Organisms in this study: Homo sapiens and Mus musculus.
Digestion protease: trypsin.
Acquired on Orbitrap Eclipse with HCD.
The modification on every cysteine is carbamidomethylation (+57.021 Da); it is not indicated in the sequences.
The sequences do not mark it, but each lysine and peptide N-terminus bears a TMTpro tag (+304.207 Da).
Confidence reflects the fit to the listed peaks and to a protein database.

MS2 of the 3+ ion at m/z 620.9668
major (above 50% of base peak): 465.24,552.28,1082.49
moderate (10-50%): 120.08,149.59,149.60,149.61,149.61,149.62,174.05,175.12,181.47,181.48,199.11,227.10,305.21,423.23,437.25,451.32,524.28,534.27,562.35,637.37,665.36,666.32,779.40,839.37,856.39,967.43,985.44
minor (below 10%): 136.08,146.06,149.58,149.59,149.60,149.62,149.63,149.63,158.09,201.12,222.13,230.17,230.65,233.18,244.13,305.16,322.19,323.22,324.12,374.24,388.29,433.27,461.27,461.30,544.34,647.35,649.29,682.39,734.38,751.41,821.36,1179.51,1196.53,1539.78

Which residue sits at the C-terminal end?
R, arginine.

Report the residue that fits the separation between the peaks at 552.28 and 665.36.
The two peaks differ by 113.08; this matches leucine or isoleucine (L/I), residue mass 113.08.

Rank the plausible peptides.
CSLNPEW(kyn)NETFR
Estimated probability: 0.90
Other candidates: none

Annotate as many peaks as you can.
ion	m/z
immonium F	120.08
y(1)-NH3	158.09
y(1)	175.12
internal-PE-CO	199.11
internal-SL	201.12
internal-PE	227.10
y(2)-NH3	305.16
whole tag	305.21
y(2)	322.19
y(3)	423.23
a(1)	437.25
b(1)	465.24
a(2)	524.28
b(2)-H2O	534.27
b(2)	552.28
a(3)	637.37
b(3)-H2O	647.35
y(5)-NH3	649.29
b(3)	665.36
y(5)	666.32
a(4)	751.41
b(4)	779.40
y(6)-NH3	839.37
y(6)	856.39
y(7)-H2O	967.43
y(7)	985.44
y(8)	1082.49
y(9)-NH3	1179.51
y(9)	1196.53

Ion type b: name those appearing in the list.
b1, b2, b3 and b4.

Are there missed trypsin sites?
No missed sites.

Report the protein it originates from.
Protein kinase C beta type (PRKCB, P05771, Homo sapiens), residues 217 to 228; the same sequence is also encoded elsewhere (other genes: 1).

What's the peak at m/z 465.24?
The peak at m/z 465.24 is assigned to b(1), which represents the first residue (C), charge 1+.